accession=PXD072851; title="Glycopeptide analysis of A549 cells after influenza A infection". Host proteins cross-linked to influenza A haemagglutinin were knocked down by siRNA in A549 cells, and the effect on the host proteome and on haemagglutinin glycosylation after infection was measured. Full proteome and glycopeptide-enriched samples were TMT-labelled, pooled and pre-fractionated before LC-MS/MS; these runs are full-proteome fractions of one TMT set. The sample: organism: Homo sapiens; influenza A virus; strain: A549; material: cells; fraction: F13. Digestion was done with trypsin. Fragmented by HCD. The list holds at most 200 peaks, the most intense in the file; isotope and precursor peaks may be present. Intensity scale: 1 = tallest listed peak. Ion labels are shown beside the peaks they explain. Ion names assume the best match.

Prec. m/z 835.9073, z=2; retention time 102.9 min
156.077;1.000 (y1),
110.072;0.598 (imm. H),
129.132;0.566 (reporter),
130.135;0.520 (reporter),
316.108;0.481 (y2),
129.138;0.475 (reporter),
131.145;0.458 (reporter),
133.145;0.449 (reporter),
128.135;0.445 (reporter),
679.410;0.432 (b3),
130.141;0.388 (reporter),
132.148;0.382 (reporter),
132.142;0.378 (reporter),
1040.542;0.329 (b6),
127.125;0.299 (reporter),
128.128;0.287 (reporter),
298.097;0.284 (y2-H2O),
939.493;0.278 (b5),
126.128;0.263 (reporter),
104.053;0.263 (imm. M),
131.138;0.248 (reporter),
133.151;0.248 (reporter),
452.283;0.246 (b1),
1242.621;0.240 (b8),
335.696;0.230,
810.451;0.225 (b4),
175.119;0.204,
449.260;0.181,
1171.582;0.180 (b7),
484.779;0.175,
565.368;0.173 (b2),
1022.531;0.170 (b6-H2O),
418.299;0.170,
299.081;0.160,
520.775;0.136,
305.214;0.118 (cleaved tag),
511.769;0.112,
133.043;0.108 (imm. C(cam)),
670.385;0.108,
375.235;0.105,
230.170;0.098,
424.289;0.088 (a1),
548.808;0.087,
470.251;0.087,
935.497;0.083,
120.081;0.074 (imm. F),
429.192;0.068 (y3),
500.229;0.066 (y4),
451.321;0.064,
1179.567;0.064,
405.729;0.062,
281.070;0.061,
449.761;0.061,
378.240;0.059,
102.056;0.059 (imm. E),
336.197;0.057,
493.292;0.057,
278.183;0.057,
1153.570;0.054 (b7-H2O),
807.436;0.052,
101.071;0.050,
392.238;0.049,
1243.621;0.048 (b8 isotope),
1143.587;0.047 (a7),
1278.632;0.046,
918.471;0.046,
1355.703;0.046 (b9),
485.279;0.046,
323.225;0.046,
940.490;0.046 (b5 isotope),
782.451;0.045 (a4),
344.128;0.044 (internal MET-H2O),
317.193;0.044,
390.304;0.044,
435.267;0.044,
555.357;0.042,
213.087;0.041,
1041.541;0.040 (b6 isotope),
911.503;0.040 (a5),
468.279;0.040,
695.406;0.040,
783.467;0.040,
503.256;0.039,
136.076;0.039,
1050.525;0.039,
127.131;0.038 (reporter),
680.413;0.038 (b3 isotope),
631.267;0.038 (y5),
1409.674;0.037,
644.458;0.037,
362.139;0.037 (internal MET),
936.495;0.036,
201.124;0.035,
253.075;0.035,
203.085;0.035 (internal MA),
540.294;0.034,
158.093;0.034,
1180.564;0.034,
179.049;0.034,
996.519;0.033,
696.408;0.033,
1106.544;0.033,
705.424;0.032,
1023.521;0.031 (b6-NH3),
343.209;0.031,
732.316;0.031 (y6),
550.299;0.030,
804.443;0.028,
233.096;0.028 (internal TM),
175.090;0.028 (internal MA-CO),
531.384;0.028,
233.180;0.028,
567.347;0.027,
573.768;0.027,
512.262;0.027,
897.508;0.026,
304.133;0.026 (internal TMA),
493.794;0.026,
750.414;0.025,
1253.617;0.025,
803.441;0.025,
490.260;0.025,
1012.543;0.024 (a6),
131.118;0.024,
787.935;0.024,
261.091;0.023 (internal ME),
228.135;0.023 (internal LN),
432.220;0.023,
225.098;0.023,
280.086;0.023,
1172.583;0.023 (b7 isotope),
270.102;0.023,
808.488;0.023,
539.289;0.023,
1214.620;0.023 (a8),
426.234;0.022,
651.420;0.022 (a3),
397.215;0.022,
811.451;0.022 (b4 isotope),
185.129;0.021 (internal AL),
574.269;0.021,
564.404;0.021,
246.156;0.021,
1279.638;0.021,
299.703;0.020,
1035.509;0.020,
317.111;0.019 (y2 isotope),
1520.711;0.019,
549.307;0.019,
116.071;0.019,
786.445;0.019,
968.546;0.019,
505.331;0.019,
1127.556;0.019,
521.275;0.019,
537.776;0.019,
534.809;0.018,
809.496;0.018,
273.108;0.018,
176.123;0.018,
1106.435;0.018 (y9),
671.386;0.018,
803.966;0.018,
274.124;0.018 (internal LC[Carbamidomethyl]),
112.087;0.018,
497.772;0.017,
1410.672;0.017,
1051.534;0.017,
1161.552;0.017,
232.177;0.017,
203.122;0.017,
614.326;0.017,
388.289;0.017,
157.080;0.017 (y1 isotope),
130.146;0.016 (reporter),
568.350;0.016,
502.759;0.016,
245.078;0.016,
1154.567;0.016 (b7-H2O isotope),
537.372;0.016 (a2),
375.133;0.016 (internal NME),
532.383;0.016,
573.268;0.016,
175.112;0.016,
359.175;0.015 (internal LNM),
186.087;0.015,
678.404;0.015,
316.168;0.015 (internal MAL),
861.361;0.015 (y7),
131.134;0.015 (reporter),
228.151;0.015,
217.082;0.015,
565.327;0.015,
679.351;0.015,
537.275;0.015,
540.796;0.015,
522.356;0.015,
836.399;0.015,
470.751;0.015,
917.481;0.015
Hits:
1. [TMTpro]-FLNMETMALC[Carbamidomethyl]H	0.99
Modifications: a TMTpro tag on the N-terminus and carbamidomethylation on C10
Formula: C66[13C]7H116N16[15N]2O20S3
Calculated monoisotopic mass: 1669.7951 Da
Mass error: +3.0 ppm
Matched intensity: 70%
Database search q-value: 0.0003
Organism: Homo sapiens
Measured neutral mass: 1669.800 Da